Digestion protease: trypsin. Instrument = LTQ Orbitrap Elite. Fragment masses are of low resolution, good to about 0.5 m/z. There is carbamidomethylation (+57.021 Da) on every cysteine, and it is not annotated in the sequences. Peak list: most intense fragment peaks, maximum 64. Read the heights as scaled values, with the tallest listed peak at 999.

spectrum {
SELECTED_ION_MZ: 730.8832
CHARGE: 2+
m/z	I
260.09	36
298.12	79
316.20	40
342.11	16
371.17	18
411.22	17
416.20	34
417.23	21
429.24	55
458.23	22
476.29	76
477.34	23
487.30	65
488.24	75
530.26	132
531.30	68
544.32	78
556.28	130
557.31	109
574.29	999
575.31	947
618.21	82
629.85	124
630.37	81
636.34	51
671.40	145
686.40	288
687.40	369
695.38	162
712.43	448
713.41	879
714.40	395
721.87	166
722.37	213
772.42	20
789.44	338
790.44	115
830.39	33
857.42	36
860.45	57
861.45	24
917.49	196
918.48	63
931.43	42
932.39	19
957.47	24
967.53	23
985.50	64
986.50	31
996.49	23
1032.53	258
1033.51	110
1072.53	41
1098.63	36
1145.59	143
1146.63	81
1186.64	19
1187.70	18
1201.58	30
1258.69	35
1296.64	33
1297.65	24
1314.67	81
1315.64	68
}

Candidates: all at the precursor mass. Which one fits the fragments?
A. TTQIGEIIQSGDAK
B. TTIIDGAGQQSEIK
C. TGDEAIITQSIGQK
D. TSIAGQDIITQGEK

The answer is TTIIDGAGQQSEIK, option B.

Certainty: 99%
Peak assignments:
y7	789.44
y10	1032.53
y9	917.49
precursor-18^2	721.87
y13-18^2	671.40
y11	1145.59
y12^2	629.85
y7+i	790.44
y10+i	1033.51
y11+i	1146.63
b13	1314.67
b3-18	298.12
b5	544.32
y4	476.29
b13+i	1315.64
b10	985.50
y9+i	918.48
y8	860.45
b4	429.24
b11	1072.53
b3	316.20
y2	260.09
b9	857.42
y12	1258.69
b13-18	1296.64
b10+i	986.50
b12	1201.58
y8+i	861.45
a10	957.47
b10-18	967.53
y4+i	477.34
y4-18	458.23
y7-17	772.42
b4-18	411.22